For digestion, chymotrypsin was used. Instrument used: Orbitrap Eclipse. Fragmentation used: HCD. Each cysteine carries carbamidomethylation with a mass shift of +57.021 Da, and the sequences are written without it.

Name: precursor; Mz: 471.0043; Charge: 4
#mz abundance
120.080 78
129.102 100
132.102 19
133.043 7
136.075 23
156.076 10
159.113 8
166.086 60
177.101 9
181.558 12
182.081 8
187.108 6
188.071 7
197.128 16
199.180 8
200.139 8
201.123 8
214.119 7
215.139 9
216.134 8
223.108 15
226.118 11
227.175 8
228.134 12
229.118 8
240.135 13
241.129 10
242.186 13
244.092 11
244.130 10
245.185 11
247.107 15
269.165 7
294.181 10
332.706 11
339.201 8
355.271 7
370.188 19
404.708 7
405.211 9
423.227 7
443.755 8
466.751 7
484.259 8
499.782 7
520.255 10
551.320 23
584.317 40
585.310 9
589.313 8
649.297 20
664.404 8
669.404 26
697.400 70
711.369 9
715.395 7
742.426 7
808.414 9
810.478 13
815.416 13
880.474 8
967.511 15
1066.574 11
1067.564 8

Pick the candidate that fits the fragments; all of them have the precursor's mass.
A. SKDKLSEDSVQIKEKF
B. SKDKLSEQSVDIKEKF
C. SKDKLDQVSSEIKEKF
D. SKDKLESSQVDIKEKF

SKDKLDQVSSEIKEKF, option C. How many b and y ions does each candidate match? 7 for A, 7 for B, 11 for C and 7 for D.

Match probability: 99%
Ion assignments:
y1	166.086
y2	294.181
y3	423.227
y4	551.320
y5	664.404
y5 2+	332.706
y7	880.474
y8	967.511
y8 2+	484.259
y9	1066.574
b2	216.134
y3-H2O	405.211
y10-NH3 2+	589.313
precursor-NH3 4+	466.751
F immonium	120.080